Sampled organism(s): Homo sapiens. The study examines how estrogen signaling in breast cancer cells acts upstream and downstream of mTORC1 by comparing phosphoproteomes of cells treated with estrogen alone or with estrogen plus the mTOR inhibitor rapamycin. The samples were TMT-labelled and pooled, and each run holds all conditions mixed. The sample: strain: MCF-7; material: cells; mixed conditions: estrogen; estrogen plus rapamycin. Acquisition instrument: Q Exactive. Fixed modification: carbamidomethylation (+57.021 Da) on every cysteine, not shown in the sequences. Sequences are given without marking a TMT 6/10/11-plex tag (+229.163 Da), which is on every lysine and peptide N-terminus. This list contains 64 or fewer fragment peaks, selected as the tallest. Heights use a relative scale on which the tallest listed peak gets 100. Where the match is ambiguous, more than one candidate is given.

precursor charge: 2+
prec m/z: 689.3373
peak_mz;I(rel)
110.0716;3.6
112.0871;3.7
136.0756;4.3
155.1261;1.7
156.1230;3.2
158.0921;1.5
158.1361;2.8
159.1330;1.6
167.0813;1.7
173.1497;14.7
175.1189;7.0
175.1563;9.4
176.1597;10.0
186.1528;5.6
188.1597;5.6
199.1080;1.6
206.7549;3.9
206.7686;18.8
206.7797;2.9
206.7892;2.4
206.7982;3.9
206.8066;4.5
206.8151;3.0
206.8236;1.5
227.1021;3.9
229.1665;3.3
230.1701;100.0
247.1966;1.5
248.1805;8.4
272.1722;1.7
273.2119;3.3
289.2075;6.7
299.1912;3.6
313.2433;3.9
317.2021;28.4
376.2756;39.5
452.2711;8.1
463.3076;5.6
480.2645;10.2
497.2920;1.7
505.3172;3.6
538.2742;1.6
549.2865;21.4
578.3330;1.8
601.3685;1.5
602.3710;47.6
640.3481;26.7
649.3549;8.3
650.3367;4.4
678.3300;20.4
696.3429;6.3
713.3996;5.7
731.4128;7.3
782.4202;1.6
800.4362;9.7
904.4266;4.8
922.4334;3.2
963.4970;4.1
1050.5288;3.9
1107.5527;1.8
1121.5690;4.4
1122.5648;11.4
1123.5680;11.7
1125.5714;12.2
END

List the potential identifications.
SYS(+79.97)EPEK
Confidence in the match: 99%
Runners-up: -

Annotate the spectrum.
136.0756: Y immonium; 199.1080: int. EP-CO; 227.1021: int. EP; 230.1701: cleaved tag; 289.2075: a1; 317.2021: b1; 376.2756: y1; 452.2711: a2; 480.2645: b2; 505.3172: y2; 549.2865: b3-H3PO4; 602.3710: y3; 640.3481: parent-H3PO4++; 678.3300: b4-H3PO4; 713.3996: y4-H2O; 731.4128: y4; 800.4362: y5-H3PO4; 904.4266: b6-H3PO4; 963.4970: y6-H3PO4

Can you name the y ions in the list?
y1, y2, y3 and y4.

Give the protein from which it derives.
Protein Shroom2 (SHROOM2, Q13796), residues 762 to 768 (not unique: other genes encoding it, 1).

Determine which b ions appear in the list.
b1 and b2.

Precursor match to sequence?
A theoretical m/z of 689.3388 puts the error at -2.2 ppm.